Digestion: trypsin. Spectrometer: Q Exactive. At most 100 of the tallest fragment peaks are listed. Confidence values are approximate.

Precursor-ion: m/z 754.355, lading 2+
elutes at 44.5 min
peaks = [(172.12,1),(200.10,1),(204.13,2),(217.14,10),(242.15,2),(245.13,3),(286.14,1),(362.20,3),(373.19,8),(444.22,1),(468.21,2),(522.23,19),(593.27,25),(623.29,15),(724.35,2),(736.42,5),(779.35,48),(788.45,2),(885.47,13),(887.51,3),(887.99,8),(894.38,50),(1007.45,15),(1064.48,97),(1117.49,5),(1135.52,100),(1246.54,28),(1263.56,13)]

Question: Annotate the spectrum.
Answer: y2 +GK 204.13 | y4 +GT 362.20 | y5 +C(+57.02) 522.23 | y6 +A 593.27 | y7 +W 779.35 | y8 +D 894.38 | y9 +L 1007.45 | y10 +G 1064.48 | y11 +A 1135.52 | y12 +Q 1263.56 | b2 +ML 245.13 | b3 +Q 373.19 | b4 +A 444.22 | y12-NH3 1246.54 | y12-H2O^2 623.29 | a2 217.14 | int(QA) 200.10 | int(LQ) 242.15 | int(GLD) 286.14

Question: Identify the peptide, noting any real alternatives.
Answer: MLQAGLDWAC(+57.02)GTGK
ID confidence: almost certain, 99%

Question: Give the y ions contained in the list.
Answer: y2, y4, y5, y6, y7, y8, y9, y10, y11 and y12.

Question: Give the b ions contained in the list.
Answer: b2, b3 and b4.